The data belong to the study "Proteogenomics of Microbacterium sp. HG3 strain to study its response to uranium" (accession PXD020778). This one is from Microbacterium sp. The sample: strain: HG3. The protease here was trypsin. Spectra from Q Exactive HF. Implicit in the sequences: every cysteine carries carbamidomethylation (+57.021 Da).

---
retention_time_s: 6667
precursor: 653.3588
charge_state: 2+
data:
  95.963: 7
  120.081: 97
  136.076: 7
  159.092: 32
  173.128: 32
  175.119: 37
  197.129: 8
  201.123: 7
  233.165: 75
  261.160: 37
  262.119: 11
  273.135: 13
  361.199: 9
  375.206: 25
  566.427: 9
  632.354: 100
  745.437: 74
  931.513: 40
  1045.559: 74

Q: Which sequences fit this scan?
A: IFNWIGTLWR [secure]

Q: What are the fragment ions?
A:
- y5, 632.354
- F immonium, 120.081
- a2, 233.165
- y6, 745.437
- y8, 1045.559
- y7, 931.513
- b2, 261.160
- y1, 175.119
- W immonium, 159.092
- b3, 375.206
- int. FN, 262.119
- y2, 361.199

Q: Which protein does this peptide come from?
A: Cytochrome c oxidase subunit 1 (ctaD1, A0A4Y3QI43, Microbacterium testaceum), residues 354 to 363; it is shared, with other genes numbering 4.